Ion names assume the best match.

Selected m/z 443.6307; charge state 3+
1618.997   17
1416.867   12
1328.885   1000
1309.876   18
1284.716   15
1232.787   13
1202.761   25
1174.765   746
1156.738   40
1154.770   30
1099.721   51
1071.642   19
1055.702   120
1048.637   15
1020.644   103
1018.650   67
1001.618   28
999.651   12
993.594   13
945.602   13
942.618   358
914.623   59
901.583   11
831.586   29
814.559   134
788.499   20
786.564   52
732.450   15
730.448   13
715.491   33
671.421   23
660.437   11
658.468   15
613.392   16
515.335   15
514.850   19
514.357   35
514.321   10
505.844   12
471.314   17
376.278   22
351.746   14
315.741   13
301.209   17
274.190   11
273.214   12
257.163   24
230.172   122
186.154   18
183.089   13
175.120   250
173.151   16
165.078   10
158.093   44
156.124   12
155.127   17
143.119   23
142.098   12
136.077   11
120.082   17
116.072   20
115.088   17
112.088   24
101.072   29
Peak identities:
m/z 175.12: y1+
m/z 274.19: y2+
m/z 515.34: y4+
m/z 671.42: y6+
m/z 514.85: y7++
m/z 301.21: b1+
m/z 658.47: b2+
m/z 715.49: b3+
m/z 814.56: b4+
m/z 942.62: b5+
m/z 1055.70: b6+
m/z 1154.77: b7+
m/z 158.09: y1-NH3+
m/z 257.16: y2-NH3+
m/z 273.21: a1+
m/z 786.56: a4+
m/z 914.62: a5+
m/z 1328.89: parent+
m/z 514.36: internal-K[TMT6plex]GV
m/z 101.07: imm. Q
m/z 112.09: imm. R-NH3
m/z 230.17: whole tag
Candidate: [TMT6plex]-AK[TMT6plex]GVQIVR [confident, 99%]
Formula: C54[13C]8H111N15[15N]2O14 | Monoisotopic mass: 1327.8705 Da | Precursor mass error: -0.2 ppm | Matched intensity: 60% | Bonds covered: 7 of 7 | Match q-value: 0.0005 | Protein: Asparaginase (ansA, Q0KAG0) | Protein's organism: Cupriavidus necator | Measured neutral mass: 1327.870 Da | Stretches of unproven order: none

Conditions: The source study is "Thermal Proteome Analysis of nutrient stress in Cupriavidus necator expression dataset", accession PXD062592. The biological source of the sample is Cupriavidus necator H16. The sample: strain: H16; material: cells. Peptides were generated by digestion with trypsin. Instrument: Q Exactive. Multiply charged fragments may be listed at their singly charged m/z, since the data were charge-deconvoluted.